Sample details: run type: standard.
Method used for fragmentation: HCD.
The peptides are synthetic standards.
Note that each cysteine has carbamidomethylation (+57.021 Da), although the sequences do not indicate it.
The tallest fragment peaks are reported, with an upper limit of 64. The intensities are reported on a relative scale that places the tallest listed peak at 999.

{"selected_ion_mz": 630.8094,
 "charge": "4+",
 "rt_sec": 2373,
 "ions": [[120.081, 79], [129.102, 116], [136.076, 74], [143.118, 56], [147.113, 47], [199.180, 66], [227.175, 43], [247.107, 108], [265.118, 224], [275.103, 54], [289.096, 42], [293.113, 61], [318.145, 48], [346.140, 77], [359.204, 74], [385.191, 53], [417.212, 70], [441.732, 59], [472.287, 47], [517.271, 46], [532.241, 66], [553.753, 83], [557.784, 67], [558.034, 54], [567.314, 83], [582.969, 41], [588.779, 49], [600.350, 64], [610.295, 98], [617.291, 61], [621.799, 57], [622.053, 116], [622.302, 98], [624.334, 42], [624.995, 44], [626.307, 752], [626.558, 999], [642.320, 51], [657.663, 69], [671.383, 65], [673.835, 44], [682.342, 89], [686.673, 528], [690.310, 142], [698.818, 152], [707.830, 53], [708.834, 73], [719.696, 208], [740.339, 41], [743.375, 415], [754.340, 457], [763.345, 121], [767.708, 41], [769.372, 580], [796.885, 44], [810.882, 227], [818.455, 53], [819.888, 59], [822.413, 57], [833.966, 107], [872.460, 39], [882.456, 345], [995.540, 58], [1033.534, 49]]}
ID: EYAVSSHHNVICQLLSDYKEK - very strong, 99%
Modified residues: only the fixed ones | Elemental formula: C110H170N30O36S | Bond coverage: 12 of 20 | Observed mass: 2519.208 Da
Ion assignments: 147.113 y1+ +K, 567.314 y4+ +YKE, 682.342 y5+ +D, 769.372 y6+ +S, 385.191 y6++, 882.456 y7+ +L, 441.732 y7++, 995.540 y8+ +L, 642.320 y10++ +CQ, 582.969 y14+++, 657.663 y16+++ +SH, 686.673 y17+++ +S, 719.696 y18+++ +V, 743.375 y19+++ +A, 557.784 y19++++, 293.113 b2+ +EY, 763.345 b13++, 819.888 b14++ +L, 129.102 y1-H2O+, 275.103 b2-H2O+, 346.140 b3-H2O+, 532.241 b5-H2O+, 553.753 b10-H2O++, 610.295 b11-H2O++, 690.310 b12-H2O++, 754.340 b13-H2O++, 810.882 b14-H2O++, 265.118 a2+, 626.307 parent-H2O++++, 626.558 parent-NH3++++, 199.180 internal LL-CO, 227.175 internal LL, 289.096 internal CQ, 136.076 imm Y, 558.034 y19++++ 13C